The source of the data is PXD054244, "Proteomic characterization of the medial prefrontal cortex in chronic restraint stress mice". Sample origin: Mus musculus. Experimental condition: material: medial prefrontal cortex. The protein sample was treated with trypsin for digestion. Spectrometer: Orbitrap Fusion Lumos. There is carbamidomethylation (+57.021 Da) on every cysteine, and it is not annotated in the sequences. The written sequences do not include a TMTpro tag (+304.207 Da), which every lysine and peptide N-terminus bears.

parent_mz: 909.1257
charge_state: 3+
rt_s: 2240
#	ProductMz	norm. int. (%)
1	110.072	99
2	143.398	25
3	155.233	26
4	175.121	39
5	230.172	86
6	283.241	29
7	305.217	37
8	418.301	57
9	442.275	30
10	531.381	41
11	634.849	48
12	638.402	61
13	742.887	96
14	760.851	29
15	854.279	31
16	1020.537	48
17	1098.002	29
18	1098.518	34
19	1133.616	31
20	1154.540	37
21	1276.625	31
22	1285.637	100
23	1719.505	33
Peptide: LLYGCAGSDSECSAVGRPVPLGR
Conf.: 90%
PTMs: only the fixed ones | Chemical formula: C109[13C]7H190N32[15N]2O37S2 | Monoisotopic mass: 2724.3648 Da | Share of listed intensity explained: 44% | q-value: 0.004 | Organism: Mus musculus
Peak identities: 175.12 y1+ +R | 442.28 y4+ +PLG | 638.40 y6+ +PV | 634.85 y12++ | 742.89 y14++ +SE | 1098.00 y21++ | 1154.54 y22++ +L | 418.30 b1+ +L | 531.38 b2+ +L | 305.22 cleaved tag